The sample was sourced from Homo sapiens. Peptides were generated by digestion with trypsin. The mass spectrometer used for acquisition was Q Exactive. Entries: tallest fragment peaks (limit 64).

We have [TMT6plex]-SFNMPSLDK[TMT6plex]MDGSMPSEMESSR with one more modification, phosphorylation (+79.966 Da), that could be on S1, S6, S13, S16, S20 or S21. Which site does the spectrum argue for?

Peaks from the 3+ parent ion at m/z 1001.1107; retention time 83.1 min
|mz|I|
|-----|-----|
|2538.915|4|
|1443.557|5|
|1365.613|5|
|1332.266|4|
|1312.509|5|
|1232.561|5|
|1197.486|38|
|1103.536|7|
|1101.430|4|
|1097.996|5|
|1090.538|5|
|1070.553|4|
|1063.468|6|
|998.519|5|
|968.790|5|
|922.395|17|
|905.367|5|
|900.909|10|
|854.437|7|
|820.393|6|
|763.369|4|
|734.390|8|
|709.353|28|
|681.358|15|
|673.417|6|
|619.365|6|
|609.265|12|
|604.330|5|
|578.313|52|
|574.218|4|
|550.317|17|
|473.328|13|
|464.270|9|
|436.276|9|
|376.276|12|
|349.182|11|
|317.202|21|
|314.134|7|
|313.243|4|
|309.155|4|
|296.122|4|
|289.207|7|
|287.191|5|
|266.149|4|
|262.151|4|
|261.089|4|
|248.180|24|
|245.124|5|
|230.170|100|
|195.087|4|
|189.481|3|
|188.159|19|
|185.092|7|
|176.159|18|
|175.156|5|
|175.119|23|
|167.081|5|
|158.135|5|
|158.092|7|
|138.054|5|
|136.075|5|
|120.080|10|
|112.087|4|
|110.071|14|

Modification at S6 explains b1 at 317.202, b3 at 578.313 and b4 at 709.353; modification at S1 does not. Supporting ion data: y14++ at 900.909, y11 at 1197.486 and y12 at 1312.509. Fit: S6, not S13. Placement on S6 fits y14++ at 900.909, y8 at 922.395 and y11 at 1197.486; placement on S16 does not. The site is S6, and the peptide is written [TMT6plex]-SFNMPS[Phospho]LDK[TMT6plex]MDGSMPSEMESSR.

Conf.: high, 99%
Fragment ions:
| m/z | ion |
|---|---|
| 230.170 | intact tag |
| 578.313 | b3 |
| 1197.486 | y11 |
| 709.353 | b4 |
| 175.119 | y1 |
| 317.202 | b1 |
| 922.395 | y8 |
| 550.317 | a3 |
| 681.358 | a4 |
| 609.265 | y5 |
| 349.182 | y3 |
| 120.080 | imm F |
| 900.909 | y14++ |
| 464.270 | b2 |
| 436.276 | a2 |
| 1103.536 | b8-H3PO4 |
| 289.207 | a1 |
| 158.092 | y1-NH3 |
| 314.134 | internal-PSE |
| 185.092 | internal-PS |
| 167.081 | internal-PS-H2O |
| 1312.509 | y12 |
| 245.124 | y2-NH3 |
| 604.330 | internal-DK[TMT6plex]M |
| 905.367 | y8-NH3 |
| 1097.996 | y18-H3PO4++ |
| 1443.557 | y13 |
| 112.087 | imm R-NH3 |
| 261.089 | internal-EM |
| 574.218 | internal-PSEME |
| 262.151 | y2 |
| 296.122 | internal-PSE-H2O |